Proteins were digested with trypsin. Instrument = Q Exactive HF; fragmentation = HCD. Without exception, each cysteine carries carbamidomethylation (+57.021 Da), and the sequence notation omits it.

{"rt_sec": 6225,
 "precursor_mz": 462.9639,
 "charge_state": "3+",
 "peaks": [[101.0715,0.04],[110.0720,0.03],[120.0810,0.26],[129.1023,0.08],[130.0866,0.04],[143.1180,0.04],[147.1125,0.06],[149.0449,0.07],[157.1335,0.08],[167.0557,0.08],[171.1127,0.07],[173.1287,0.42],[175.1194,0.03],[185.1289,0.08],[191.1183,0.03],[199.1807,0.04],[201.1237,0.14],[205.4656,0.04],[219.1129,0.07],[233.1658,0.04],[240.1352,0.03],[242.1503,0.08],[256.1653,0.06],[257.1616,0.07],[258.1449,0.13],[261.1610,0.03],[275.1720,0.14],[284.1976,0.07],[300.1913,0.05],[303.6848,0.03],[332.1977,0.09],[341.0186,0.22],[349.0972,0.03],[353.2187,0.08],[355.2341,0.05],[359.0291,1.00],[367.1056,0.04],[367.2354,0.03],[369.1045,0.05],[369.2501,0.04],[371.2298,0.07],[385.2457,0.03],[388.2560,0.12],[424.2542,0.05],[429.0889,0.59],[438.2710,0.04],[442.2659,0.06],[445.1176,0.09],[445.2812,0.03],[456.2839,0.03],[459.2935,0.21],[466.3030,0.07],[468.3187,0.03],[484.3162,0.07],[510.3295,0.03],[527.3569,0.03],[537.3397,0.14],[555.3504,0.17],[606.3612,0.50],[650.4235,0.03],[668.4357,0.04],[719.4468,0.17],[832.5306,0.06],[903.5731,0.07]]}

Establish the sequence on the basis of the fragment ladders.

Precursor m/z = 462.9639, charge = 3+, neutral mass = 1385.870 Da.

y series, C-terminal end first, starting from the mass of water plus a proton (19.018):
y1 147.1125: +128.0947 = K
y2 275.1720: +128.0595 = Q
y3 388.2560: +113.0840 = L/I
y4 459.2935: +71.0375 = A
y5 606.3612: +147.0677 = F
y6 719.4468: +113.0856 = L/I
y7 832.5306: +113.0838 = L/I
y8 903.5731: +71.0425 = A
Between the last y ion and the whole peptide (MH+): 483.30 = a gap, left open

b series read N-terminus first; origin at a proton (1.007):
b2 201.1237: +200.1164 = a mass that would fit L/I + S, or T + V
b3 300.1913: +99.0676 = V
b4 371.2298: +71.0385 = A
b5 484.3162: +113.0864 = L/I
b6 555.3504: +71.0342 = A
b7 668.4357: +113.0853 = L/I

Partial sequence: [gap 200.1164]VALALLFALQK. Each L may be isoleucine.

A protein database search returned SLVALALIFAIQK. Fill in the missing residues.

200.1164 = SL (calculated 200.116)
Peptide mass: 1385.865 Da (calculated).

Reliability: 99%
Fragment ions: immonium Q at 101.0715, immonium F at 120.0810, y1-18 at 129.1023, y1-17 at 130.0866, internal VA-28 at 143.1180, y1 at 147.1125, internal AL-28 at 157.1335, internal VA at 171.1127, a2 at 173.1287, internal AL at 185.1289, internal FA-28 at 191.1183, b2 at 201.1237, internal FA at 219.1129, internal IF-28 at 233.1658, internal IQ at 242.1503, internal ALA at 256.1653, y2-18 at 257.1616, y2-17 at 258.1449, internal IF at 261.1610, y2 at 275.1720, internal LVA at 284.1976, b3 at 300.1913, y5^2+ at 303.6848, internal IFA at 332.1977, b4-18 at 353.2187, internal VALA at 355.2341, internal ALAL at 369.2501, b4 at 371.2298, y3 at 388.2560, y4-17 at 442.2659, internal ALIF at 445.2812, y4 at 459.2935, b5-18 at 466.3030, b5 at 484.3162, a6 at 527.3569, b6-18 at 537.3397, b6 at 555.3504, y5 at 606.3612, y12^2+ at 650.4235, b7 at 668.4357, y6 at 719.4468, y7 at 832.5306, y8 at 903.5731